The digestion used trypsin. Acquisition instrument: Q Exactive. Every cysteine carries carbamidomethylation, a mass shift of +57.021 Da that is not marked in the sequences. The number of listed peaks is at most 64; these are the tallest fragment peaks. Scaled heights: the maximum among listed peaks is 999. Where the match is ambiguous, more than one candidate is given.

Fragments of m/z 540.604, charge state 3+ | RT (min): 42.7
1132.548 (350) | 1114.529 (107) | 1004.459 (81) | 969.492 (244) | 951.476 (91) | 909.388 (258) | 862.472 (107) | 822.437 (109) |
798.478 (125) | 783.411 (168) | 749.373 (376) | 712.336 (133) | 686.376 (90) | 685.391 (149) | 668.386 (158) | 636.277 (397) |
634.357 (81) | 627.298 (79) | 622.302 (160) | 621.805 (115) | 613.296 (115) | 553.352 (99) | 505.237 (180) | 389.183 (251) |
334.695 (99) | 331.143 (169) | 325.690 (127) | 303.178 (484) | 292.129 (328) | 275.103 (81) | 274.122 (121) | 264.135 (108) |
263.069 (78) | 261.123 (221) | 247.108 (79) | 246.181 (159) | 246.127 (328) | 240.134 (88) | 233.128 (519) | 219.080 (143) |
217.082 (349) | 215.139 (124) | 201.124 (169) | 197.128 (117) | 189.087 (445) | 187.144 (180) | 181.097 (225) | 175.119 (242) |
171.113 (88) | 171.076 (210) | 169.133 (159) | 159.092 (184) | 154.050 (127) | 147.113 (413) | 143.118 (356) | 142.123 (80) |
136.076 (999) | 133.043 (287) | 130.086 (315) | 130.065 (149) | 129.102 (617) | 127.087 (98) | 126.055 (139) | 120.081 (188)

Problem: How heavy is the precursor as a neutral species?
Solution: 1618.790 Da; that is (m/z − 1.00728) times 3.

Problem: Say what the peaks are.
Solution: immonium Y (136.076); y1-H2O (129.102); y1 (147.113); y8 (1132.548); y1-NH3 (130.086); PYQ internal (389.183); y7 (969.492); immonium W (159.092); y6 (783.411); y9-NH3²⁺ (622.302); a2 (169.133); y5 (668.386); y10²⁺ (712.336); y5-H2O²⁺ (325.690); b2 (197.128); y9-H2O²⁺ (621.805); y8-H2O (1114.529); y5²⁺ (334.695); y4 (553.352); y7-H2O (951.476)

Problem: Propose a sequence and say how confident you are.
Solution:
- VPYQYWDDRLHK (prob. 0.99)